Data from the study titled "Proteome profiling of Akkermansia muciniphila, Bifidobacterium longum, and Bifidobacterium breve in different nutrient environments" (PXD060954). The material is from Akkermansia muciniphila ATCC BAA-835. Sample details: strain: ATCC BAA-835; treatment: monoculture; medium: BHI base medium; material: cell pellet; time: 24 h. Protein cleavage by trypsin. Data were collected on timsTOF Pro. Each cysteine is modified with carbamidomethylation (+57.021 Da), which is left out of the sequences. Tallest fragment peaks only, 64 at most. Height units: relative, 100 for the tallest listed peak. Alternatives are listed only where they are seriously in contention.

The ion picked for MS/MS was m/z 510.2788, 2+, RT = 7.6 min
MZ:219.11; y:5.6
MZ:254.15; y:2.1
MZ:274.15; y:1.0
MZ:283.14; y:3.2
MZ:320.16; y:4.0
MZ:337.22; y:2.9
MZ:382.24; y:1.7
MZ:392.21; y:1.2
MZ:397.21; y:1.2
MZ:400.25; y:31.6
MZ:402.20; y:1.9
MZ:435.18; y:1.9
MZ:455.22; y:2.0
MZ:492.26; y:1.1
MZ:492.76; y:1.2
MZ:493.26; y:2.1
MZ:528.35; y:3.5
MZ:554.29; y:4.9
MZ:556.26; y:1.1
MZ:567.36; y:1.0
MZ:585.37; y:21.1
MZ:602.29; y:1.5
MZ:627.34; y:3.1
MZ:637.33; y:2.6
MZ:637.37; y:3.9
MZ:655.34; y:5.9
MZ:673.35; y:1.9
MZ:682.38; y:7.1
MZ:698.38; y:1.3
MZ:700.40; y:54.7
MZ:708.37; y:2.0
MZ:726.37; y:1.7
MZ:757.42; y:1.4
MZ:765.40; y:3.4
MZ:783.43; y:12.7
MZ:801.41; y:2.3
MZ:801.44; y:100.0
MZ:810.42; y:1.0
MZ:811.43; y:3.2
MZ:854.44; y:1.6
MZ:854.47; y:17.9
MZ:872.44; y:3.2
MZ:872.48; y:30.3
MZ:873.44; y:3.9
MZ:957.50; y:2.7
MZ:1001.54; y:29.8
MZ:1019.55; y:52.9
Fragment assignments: 400.25 -> y4 | 528.35 -> y5 | 585.37 -> y6 | 700.40 -> y7 | 801.44 -> y8 | 872.48 -> y9 | 219.11 -> b2 | 320.16 -> b3 | 435.18 -> b4 | 873.44 -> b9 | 382.24 -> y4-H2O | 783.43 -> y8-H2O | 854.47 -> y9-H2O | 602.29 -> b6-H2O | 1019.55 -> prec | 254.15 -> internal PGV | 402.20 -> internal TN(deam)GK
Best candidate: FATN(deam)GKPGVK (prob. 99%)
Elemental formula: C46H74N12O14
Calculated mass: 1018.5447 Da
Explained intensity: 77%
Backbone bonds with an ion: 7 of 9
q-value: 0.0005
Source protein: Pyruvate flavodoxin/ferredoxin oxidoreductase domain protein (Amuc_0799, B2UQ98)
Observed mass: 1018.543 Da
Order taken from the database: P7-V9